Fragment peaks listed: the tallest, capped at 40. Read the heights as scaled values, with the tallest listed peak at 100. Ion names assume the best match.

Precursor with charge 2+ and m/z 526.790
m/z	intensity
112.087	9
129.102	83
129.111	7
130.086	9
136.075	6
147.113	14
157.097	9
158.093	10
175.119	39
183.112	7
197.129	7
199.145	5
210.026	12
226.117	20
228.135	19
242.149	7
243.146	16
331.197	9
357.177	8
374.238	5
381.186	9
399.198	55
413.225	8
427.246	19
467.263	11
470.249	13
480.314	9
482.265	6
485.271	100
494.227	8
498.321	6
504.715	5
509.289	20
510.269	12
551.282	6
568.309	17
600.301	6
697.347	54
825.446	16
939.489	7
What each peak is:
147.11: y1 +K
331.20: y3 +PS
485.27: y5 +PG
600.30: y6 +D
697.35: y7 +P
825.45: y8 +K
413.23: y8^2+
939.49: y9 +N
470.25: y9^2+
228.14: b2 +IN
568.31: b5 +KPD
129.10: y1-H2O
130.09: y1-NH3
467.26: y5-H2O
551.28: b5-NH3
243.15: NK internal
Putative peptide: INKPDPGPSK
Assignment confidence: very high
Alternative assignments: -
PTMs: none; Formula: C46H77N13O15; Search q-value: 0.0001

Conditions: Organism: Marchantia polymorpha. Conditions of this sample: run type: fraction series; material: thallus with rhizoids; pooled conditions: Tak-1, Tak-2, Mpfer-1, Mpmri-1; extract: strong cation exchange fractionation; fraction: SCX fraction 7. The peptides result from digestion with trypsin. Recorded with HCD fragmentation (instrument: Q Exactive Plus).